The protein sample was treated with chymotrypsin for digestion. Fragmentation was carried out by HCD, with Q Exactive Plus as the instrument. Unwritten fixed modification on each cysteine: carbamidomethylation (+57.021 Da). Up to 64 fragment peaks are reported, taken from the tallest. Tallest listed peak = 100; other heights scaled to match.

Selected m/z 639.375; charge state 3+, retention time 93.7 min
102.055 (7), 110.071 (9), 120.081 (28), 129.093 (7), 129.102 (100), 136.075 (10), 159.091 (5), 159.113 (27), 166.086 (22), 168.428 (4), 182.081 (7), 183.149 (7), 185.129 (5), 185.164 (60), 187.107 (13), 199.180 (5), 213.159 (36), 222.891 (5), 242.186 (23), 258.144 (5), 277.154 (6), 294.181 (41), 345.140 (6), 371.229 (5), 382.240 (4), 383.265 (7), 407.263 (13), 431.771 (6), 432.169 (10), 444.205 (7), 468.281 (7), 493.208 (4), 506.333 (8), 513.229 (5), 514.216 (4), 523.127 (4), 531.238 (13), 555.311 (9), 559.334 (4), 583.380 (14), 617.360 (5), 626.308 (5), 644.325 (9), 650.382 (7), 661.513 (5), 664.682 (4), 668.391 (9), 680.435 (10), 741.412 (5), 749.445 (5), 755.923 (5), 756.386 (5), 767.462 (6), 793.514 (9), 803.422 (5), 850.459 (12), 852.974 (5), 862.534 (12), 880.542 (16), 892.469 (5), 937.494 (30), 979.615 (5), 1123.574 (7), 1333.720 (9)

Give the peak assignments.
102.055 immonium E; 120.081 immonium F; 159.113 int. SV-CO; 166.086 y(1); 185.164 a(2); 187.107 int. SV; 213.159 b(2); 242.186 int. LK; 258.144 int. KE; 277.154 y(2)-NH3; 294.181 y(2); 345.140 int. SEQ; 371.229 int. LKE; 407.263 y(3); 431.771 b(8)-H2O²⁺; 432.169 int. SSEQ; 444.205 int. SEQV; 468.281 int. LKEP; 506.333 y(4); 583.380 b(5); 617.360 y(5)-NH3; 680.435 b(6); 793.514 b(7); 850.459 y(7); 862.534 b(8)-H2O; 880.542 b(8); 937.494 y(8); 979.615 b(9); 1333.720 y(12)

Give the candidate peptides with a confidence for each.
IVLKEPISVSSEQVLKF [99%]

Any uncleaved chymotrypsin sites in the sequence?
The chain stayed uncut after L3 and L15, which makes 2.

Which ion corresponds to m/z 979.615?
m/z 979.615 is labelled b(9), which refers to the first 9 residues (IVLKEPISV), charge 1+.

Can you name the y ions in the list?
y1, y2, y3, y4, y7, y8 and y12.

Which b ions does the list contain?
b2, b5, b6, b7, b8 and b9.